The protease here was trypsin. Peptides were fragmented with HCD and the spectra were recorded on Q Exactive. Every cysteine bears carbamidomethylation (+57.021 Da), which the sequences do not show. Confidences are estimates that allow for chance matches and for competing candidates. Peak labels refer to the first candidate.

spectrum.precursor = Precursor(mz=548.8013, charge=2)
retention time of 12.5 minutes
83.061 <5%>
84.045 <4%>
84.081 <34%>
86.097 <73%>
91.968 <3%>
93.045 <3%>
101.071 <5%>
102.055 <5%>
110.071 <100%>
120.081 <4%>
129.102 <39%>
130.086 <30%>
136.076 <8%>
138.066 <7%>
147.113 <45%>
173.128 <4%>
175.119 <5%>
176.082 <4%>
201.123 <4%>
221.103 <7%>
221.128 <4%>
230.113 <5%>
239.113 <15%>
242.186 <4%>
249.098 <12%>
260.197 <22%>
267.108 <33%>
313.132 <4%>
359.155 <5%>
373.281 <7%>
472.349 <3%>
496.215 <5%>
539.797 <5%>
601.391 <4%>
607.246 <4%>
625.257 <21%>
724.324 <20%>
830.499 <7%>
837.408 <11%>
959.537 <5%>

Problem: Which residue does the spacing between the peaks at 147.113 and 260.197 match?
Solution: The two peaks differ by 113.084; this matches leucine or isoleucine (L/I), residue mass 113.084.

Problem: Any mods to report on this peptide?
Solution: No modifications to list.

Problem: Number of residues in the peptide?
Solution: Residues: 9.

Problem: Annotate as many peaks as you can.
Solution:
110.071	imm H
86.097	imm L/I
147.113	y1
129.102	y1-H2O
84.081	imm K-NH3
267.108	b2
130.086	y1-NH3
260.197	y2
625.257	b5
724.324	b6
239.113	a2
249.098	b2-H2O
837.408	b7
830.499	y7
373.281	y3
539.797	precursor-H2O(2+)
101.071	imm Q
359.155	internal ETQ
959.537	y8
102.055	imm E
230.113	internal TQ
496.215	b4
84.045	imm E-H2O
313.132	b5(2+)
601.391	y5
242.186	y2-H2O
607.246	b5-H2O
472.349	y4

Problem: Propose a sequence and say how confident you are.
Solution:
- HETQEVLLK: 0.90

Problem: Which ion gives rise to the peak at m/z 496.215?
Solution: m/z 496.215 represents b4, namely the first 4 residues (HETQ), charge 1+.